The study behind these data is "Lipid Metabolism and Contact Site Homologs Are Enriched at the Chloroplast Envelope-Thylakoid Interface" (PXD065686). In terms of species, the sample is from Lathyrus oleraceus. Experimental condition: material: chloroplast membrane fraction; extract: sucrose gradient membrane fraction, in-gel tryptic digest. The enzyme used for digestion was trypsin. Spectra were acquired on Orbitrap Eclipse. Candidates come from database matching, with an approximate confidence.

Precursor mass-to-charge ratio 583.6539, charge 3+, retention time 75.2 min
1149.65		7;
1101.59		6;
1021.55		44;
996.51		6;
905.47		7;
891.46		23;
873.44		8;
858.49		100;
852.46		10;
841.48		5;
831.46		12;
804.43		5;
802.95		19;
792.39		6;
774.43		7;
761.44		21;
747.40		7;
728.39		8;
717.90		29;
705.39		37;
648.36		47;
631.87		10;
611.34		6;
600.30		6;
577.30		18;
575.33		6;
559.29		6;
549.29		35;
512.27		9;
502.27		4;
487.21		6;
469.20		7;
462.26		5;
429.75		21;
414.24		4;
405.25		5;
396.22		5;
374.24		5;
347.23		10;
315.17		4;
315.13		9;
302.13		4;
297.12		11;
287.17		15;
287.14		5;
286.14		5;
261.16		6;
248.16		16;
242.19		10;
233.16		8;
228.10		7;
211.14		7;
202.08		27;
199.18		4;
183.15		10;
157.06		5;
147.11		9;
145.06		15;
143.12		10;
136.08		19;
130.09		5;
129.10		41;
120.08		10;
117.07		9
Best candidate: SGGLGDLKYPLVSDVTK
Chance of being right: 99%
Modified residues: none | Elemental formula: C78H129N19O26 | Monoisotopic mass: 1747.9356 Da | Intensity explained: 76% | Backbone bonds with an ion: 15 of 16 | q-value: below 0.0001 | Observed mass: 1747.940 Da | Order not shown by the fragments: G5-D6
Ions assigned: 117.07: a2 | 129.10: y1-H2O | 130.09: y1-NH3 | 136.08: imm. Y | 145.06: b2 | 147.11: y1 | 183.15: internal PL-CO | 202.08: b3 | 211.14: internal PL | 242.19: internal LK | 248.16: y2 | 286.14: internal LGD | 287.17: a4 | 302.13: internal VSD | 315.17: b4 | 347.23: y3 | 405.25: internal LKY | 414.24: internal GDLK | 429.75: y8++ | 462.26: y4 | 469.20: b6-H2O | 487.21: b6 | 512.27: internal PLVSD | 549.29: y5 | 575.33: y10++ | 600.30: b7 | 611.34: internal PLVSDV | 631.87: y11++ | 648.36: y6 | 717.90: y13++ | 728.39: b8 | 761.44: y7 | 802.95: y15++ | 831.46: y16++ | 858.49: y8 | 873.44: b9-H2O | 891.46: b9 | 1021.55: y9 | 1101.59: b11 | 1149.65: y10